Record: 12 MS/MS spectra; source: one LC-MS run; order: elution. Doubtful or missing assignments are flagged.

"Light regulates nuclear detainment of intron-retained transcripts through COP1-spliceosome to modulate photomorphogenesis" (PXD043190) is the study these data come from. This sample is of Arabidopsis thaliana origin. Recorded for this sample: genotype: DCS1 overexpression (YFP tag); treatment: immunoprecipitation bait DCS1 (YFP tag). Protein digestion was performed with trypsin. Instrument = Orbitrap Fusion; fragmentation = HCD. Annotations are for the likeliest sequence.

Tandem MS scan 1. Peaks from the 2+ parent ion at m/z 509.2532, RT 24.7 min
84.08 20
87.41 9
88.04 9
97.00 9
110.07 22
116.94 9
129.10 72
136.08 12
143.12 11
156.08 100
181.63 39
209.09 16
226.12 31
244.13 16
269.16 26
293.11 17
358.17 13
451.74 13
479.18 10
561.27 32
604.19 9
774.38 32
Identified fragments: 156.08: y1 +H, 269.16: y2 +I, 561.27: y4 +YE, 774.38: y6 +NV, 451.74: y7 2+ +K, 244.13: b2 +DK, 358.17: b3 +N, 226.12: b2-H2O, 88.04: a1, 293.11: int. YE, 84.08: K-NH3 immonium, 110.07: H immonium, 136.08: Y immonium
Best match: DKNVYEIH, probability 99%
Formula: C45H68N12O15
Monoisotopic mass: 1016.4927 Da
Observed mass: 1016.492 Da

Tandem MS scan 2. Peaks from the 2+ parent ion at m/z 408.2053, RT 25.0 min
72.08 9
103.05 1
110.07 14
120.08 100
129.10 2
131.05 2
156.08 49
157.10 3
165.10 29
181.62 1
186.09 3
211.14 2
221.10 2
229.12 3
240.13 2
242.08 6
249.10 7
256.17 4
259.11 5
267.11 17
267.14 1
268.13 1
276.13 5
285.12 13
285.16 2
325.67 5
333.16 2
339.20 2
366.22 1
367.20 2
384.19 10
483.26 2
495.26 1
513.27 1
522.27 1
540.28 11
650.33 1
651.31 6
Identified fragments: 156.08: y1 +H, 285.12: y2 +E, 384.19: y3 +V, 483.26: y4 +V, 540.28: y5 +G, 276.13: b2 +FQ, 333.16: b3 +G, 267.11: y2-H2O, 522.27: y5-H2O, 650.33: y6-H2O, 651.31: y6-NH3, 325.67: y6-H2O 2+, 259.11: b2-NH3, 129.10: int. GV-CO, 157.10: int. GV, 229.12: int. VE, 256.17: int. GVV, 285.16: int. QGV, 72.08: V immonium, 110.07: H immonium, 120.08: F immonium
Best match: FQGVVEH, probability 99%
Formula: C37H54N10O11
Monoisotopic mass: 814.3974 Da
Observed mass: 814.396 Da

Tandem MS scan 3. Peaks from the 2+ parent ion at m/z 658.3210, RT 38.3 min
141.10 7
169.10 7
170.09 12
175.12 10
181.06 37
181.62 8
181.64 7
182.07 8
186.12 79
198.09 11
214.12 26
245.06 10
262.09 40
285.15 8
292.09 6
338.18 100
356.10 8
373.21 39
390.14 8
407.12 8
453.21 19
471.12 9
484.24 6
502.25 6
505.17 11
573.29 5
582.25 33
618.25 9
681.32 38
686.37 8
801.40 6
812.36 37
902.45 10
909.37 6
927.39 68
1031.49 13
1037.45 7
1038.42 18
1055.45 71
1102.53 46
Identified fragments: 373.21: y3 +PEK, 502.25: y4 +E, 573.29: y5 +A, 686.37: y6 +L, 801.40: y7 +D, 902.45: y8 +T, 1031.49: y9 +E, 1102.53: y10 +A, 214.12: b2 +NV, 285.15: b3 +A, 484.24: y4-H2O, 186.12: a2
Best match: NVAETDLAEPEK, probability 99%
Formula: C55H90N14O23
Monoisotopic mass: 1314.6303 Da
Observed mass: 1314.627 Da

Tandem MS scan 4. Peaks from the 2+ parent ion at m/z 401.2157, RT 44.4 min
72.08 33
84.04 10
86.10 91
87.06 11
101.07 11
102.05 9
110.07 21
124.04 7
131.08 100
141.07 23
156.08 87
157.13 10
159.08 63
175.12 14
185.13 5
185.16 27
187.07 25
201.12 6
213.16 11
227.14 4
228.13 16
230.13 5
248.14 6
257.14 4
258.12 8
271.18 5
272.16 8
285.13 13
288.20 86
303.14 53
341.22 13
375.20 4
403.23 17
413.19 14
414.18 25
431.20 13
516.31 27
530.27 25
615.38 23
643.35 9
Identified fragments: 156.08: y1 +H, 303.14: y2 +F, 431.20: y3 +Q, 530.27: y4 +V, 643.35: y5 +L, 159.08: b2 +SA, 272.16: b3 +L, 285.13: y2-H2O, 413.19: y3-H2O, 414.18: y3-NH3, 141.07: b2-H2O, 131.08: a2, 157.13: int. AL-CO, 185.13: int. AL, 185.16: int. LV-CO, 213.16: int. LV, 228.13: int. VQ, 341.22: int. LVQ, 375.20: int. VQF, 72.08: V immonium, 84.04: Q-NH3 immonium, 86.10: L/I immonium, 101.07: Q immonium, 110.07: H immonium
Best match: SALVQFH, probability 99%
Formula: C37H56N10O10
Monoisotopic mass: 800.4181 Da
Protein's organism: Arabidopsis thaliana
Observed mass: 800.417 Da

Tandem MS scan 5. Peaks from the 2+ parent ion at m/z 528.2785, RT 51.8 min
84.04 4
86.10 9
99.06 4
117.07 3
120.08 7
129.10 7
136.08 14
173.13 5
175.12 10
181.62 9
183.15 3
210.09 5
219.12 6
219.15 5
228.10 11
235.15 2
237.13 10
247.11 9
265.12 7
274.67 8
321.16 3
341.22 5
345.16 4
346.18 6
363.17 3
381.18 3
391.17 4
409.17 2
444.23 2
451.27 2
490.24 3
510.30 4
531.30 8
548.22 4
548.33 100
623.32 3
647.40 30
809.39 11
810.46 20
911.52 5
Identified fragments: 175.12: y1 +R, 451.27: y3 +IY, 548.33: y4 +P, 274.67: y4 2+, 647.40: y5 +V, 810.46: y6 +Y, 911.52: y7 +T, 321.16: y2-NH3, 531.30: y4-NH3, 228.10: b3-H2O, 391.17: b4-H2O, 490.24: b5-H2O, 117.07: a2, 237.13: int. TY-CO, 247.11: int. TY-H2O, 265.12: int. TY, 86.10: L/I immonium, 136.08: Y immonium
Best match: GSTYVPIYR, probability 99%
Formula: C49H74N12O14
Monoisotopic mass: 1054.5447 Da
Observed mass: 1054.542 Da

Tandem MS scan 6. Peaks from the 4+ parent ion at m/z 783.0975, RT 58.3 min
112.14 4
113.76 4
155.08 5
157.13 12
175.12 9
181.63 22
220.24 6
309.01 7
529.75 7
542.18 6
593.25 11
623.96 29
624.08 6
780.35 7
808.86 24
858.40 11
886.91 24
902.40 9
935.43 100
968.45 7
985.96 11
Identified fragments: 175.12: y1 +R, 593.25: y5, 529.75: y9 2+, 780.35: y14 2+, 808.86: y15 2+ +G, 858.40: y16 2+ +V, 886.91: y17 2+ +G, 935.43: y18 2+ +P, 623.96: y18 3+, 985.96: y19 2+ +T, 157.13: a2, 155.08: int. PG
Best match: ALNDDDSPTETTPGVGSAVEDRPPDSSEDR, probability 90%
Formula: C125H197N37O57
Monoisotopic mass: 3128.3654 Da
Observed mass: 3128.361 Da

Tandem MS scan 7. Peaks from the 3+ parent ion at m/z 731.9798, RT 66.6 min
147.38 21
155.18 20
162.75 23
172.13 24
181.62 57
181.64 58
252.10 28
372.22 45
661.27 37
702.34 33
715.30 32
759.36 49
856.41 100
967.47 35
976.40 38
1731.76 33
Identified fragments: 372.22: y3 +PQK, 702.34: y7, 759.36: y8 +G, 856.41: y9 +P, 661.27: b5, 976.40: b7 +WE
Best match: NHDFFWESM(ox)QPGGGDTPQK, probability 90%
Formula: C96H132N26O32S
Monoisotopic mass: 2192.9222 Da
Observed mass: 2192.918 Da

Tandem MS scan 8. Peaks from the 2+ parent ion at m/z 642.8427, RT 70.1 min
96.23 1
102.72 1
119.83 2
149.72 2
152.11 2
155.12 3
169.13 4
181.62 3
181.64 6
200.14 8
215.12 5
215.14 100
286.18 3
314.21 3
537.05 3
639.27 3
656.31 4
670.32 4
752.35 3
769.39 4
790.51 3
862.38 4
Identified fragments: 215.14: y2 +PV, 314.21: y3 +V, 670.32: b7, 769.39: b8 +V, 752.35: b8-NH3
Best match: LAGQDANVTTVPV, probability 85%
Formula: C55H93N15O20
Monoisotopic mass: 1283.6721 Da
Observed mass: 1283.671 Da

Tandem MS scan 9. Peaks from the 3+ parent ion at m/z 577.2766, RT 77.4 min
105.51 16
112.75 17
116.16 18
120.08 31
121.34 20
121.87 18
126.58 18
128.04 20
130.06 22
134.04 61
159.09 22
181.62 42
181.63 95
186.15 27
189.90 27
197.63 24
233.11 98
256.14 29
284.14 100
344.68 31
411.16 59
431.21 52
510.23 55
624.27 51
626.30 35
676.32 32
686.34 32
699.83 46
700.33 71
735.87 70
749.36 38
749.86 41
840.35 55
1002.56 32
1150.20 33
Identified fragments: 134.04: y1 +D, 233.11: y2 +V, 411.16: b4, 510.23: b5 +V, 624.27: b6 +N, 840.35: b8 +TD, 626.30: b11 2+ +KPW, 699.83: b12 2+ +F, 749.36: b13 2+ +V, 431.21: int. PWF, 120.08: F immonium, 159.09: W immonium, 700.33: b12 2+ M+1, 749.86: b13 2+ M+1
Best match: ASDHVNTDKPWFVVD, probability 99%
Formula: C78H112N20O25
Monoisotopic mass: 1728.8107 Da
Protein's organism: Arabidopsis thaliana
Observed mass: 1728.808 Da

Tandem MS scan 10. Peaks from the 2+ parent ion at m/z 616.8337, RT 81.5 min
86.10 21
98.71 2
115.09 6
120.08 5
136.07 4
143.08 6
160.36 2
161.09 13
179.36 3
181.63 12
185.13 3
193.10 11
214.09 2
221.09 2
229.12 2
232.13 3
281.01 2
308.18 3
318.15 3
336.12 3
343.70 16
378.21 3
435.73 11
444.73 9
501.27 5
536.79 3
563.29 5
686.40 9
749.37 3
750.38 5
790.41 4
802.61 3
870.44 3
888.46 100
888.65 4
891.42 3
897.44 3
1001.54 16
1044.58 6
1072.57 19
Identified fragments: 161.09: y2 +AA, 232.13: y3 +A, 686.40: b6, 343.70: b6 2+, 888.46: b8 +SD, 444.73: b8 2+, 1001.54: b9 +I, 501.27: b9 2+, 1072.57: b10 +A, 536.79: b10 2+, 143.08: y2-H2O, 378.21: b7-H2O 2+, 870.44: b8-H2O, 435.73: b8-H2O 2+, 1044.58: a10, 185.13: int. LA, 229.12: int. DI, 86.10: L/I immonium, 120.08: F immonium
Best match: RFPTLASDIAAA, probability 75%
Observed mass: 1231.653 Da

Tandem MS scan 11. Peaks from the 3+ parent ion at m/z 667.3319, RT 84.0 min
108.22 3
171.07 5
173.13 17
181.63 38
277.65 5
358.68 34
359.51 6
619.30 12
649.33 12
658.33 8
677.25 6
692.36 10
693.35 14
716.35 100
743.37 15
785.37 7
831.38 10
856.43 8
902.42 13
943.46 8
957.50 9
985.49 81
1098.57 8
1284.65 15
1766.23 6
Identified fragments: 619.30: y5, 716.35: y6 +P, 358.68: y6 2+, 831.38: y7 +D, 902.42: y8 +A, 743.37: b7, 985.49: b9 +LE, 1098.57: b10 +I, 1284.65: b12 +AD, 173.13: a2, 957.50: a9
Best match: SLVGRDDLEIADPGSNWR, probability 90%
Formula: C85H134N26O30
Monoisotopic mass: 1998.9759 Da
Protein's organism: Arabidopsis thaliana
Observed mass: 1998.974 Da

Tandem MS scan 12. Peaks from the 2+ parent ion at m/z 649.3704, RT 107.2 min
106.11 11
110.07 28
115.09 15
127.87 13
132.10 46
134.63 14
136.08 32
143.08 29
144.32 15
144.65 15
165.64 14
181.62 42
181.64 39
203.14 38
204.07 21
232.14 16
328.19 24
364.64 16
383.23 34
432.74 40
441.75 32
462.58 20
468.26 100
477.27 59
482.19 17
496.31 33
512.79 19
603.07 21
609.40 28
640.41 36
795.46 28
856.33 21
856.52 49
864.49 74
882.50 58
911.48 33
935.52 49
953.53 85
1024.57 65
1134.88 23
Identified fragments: 132.10: y1 +L, 203.14: y2 +A, 383.23: b4, 496.31: b5 +L, 609.40: b6 +I, 795.46: b8 +AD, 882.50: b9 +S, 953.53: b10 +A, 1024.57: b11 +A, 864.49: b9-H2O, 935.52: b10-H2O
Best match: IPATLIADSAAAAL, probability 99%
Formula: C58H100N14O19
Monoisotopic mass: 1296.7289 Da
Observed mass: 1296.726 Da